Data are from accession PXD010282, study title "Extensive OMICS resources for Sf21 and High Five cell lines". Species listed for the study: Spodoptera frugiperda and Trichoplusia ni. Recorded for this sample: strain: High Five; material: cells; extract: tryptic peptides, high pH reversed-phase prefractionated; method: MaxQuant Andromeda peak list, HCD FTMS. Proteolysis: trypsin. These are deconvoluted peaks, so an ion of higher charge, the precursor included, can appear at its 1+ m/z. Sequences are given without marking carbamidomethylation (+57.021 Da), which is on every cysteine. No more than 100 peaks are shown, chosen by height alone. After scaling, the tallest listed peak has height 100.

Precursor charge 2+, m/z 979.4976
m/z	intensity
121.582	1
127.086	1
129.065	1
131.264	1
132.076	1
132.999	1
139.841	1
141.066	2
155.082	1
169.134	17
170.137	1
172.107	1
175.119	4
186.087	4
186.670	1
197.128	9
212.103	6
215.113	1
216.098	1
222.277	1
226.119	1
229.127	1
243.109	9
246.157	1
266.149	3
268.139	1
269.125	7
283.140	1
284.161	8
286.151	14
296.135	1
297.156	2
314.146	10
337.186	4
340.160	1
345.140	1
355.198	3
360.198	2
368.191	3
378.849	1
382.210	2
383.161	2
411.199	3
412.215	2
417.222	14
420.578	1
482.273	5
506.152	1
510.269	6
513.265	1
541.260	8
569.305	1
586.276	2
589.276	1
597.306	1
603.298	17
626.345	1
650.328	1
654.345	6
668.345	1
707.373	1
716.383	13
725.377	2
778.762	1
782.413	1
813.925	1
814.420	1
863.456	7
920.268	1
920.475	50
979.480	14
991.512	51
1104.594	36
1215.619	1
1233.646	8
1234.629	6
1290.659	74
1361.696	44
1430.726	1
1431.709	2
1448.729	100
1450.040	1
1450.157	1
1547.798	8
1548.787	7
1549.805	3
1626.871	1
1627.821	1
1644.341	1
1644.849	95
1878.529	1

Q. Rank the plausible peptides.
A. GAGGAPVSAGELAGFLWGGGAR (99%)

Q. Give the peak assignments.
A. 129.065 (b2+), 169.134 (internal PV-CO), 170.137 (internal PV-CO iso1), 175.119 (y1+), 186.087 (b3+), 197.128 (internal PV), 215.113 (a4+), 216.098 (internal SAG), 226.119 (internal GAP), 229.127 (y2-NH3+), 243.109 (b4+), 246.157 (y2+), 266.149 (internal PVS-H2O), 283.140 (internal GGAP), 284.161 (internal PVS), 286.151 (y3-NH3+), 296.135 (b5-H2O+), 314.146 (b5+), 345.140 (internal SAGE), 355.198 (internal APVS), 360.198 (y4+), 411.199 (b6+), 417.222 (y5+), 482.273 (a7+), 510.269 (b7+), 541.260 (internal PVSAGE), 586.276 (y6-NH3+), 603.298 (y6+), 650.328 (b9-H2O+), 716.383 (y7+), 813.925 (y17-H2O++), 814.420 (y17-NH3++), 863.456 (y8+), 920.475 (y9+), 991.512 (y10+), 1104.594 (y11+), 1215.619 (y12-H2O+), 1233.646 (y12+), 1290.659 (y13+), 1361.696 (y14+), 1430.726 (y15-H2O+), 1431.709 (y15-NH3+), 1448.729 (y15+), 1547.798 (y16+), 1627.821 (y17-NH3+), 1644.849 (y17+)

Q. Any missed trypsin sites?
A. There are none.